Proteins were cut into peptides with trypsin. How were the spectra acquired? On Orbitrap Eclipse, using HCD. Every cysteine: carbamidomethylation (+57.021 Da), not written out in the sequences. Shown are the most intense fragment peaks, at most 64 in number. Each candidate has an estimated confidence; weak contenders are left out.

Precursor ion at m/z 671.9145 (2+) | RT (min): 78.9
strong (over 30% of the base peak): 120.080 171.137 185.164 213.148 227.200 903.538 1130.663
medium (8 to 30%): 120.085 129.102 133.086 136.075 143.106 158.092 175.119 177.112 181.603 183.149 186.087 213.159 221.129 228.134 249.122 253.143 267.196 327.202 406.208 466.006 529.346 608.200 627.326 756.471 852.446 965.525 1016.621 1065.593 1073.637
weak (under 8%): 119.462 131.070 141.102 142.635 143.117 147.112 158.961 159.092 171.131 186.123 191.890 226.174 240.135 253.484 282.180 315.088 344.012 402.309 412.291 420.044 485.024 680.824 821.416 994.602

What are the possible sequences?
LVGGIFNLAAVLR
Confidence in the match: 99%

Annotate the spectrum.
1130.663	y11
903.538	y8
120.080	imm. F
185.164	a2
158.092	y1-NH3
213.159	b2
529.346	y5
175.119	y1
228.134	int. GGI
327.202	b4
756.471	y7
1073.637	y10
1016.621	y9

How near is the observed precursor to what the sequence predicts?
Calculated m/z 671.9139 implies an error of +0.9 ppm.

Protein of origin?
Fatty acid synthase (FASN1, B7Z001), residues 1993 to 2005 (not unique: other genes encoding it, 1).

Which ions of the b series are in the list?
b2 and b4.